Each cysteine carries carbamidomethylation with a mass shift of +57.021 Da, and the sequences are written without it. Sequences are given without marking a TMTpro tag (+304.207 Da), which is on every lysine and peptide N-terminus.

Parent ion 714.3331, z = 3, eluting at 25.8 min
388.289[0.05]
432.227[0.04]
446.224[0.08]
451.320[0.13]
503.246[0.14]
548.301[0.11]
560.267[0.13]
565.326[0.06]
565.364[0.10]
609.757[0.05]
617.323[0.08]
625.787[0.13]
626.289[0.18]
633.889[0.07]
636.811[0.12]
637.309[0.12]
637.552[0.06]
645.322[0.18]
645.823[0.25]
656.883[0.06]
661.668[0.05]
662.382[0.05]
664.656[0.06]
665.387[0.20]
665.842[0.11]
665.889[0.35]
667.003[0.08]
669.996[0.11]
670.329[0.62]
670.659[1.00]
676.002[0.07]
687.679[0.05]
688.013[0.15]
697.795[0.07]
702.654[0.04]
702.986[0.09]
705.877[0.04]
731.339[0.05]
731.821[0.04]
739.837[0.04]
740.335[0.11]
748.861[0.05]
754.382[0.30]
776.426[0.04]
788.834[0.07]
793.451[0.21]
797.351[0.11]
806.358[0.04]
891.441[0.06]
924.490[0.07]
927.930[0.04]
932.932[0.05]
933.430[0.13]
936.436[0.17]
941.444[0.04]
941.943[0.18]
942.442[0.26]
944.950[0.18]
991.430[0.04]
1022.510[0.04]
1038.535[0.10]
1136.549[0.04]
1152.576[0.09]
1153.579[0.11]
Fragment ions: 451.320 = y1 | 565.364 = y2 | 793.451 = y4 | 924.490 = y5 | 1038.535 = y6 | 1152.576 = y7 | 645.322 = y8^2+ | 797.351 = y10^2+ | 548.301 = b2 | 662.382 = y3-NH3 | 776.426 = y4-NH3 | 636.811 = y8-NH3^2+ | 788.834 = y10-NH3^2+ | 617.323 = b3-H3PO4 | 754.382 = b4-H3PO4 | 891.441 = b5-H3PO4 | 446.224 = b5-H3PO4^2+ | 503.246 = b6-H3PO4^2+ | 560.267 = b7-H3PO4^2+ | 625.787 = b8-H3PO4^2+ | 739.837 = b10-H3PO4^2+ | 626.289 = b8-H3PO4^2+ M+1 | 637.309 = y8-NH3^2+ M+1 | 645.823 = y8^2+ M+1 | 1153.579 = y7 M+1
Shortlist: {"NES[+79.9663]HHNNMNNNK": "near certain, 99%"}
Modifications: phosphorylation on S3
Formula: C71[13C]14H136N25[15N]4O31PS
Precursor error: +0.4 ppm
Explained intensity: 38%
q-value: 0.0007
Protein match: ubiquitinyl hydrolase 1 (PF3D7_1408700, Q8IM09)
Position in protein: 6858-6869
Protein's organism: Plasmodium falciparum
Precursor neutral mass: 2139.977 Da
Stretches of unproven order: N1-E2, S3-H4

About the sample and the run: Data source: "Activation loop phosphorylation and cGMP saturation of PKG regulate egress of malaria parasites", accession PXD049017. Origin (species): Plasmodium falciparum 3D7. The protease used was trypsin. The spectra come from Orbitrap Eclipse, and fragmentation was by CID.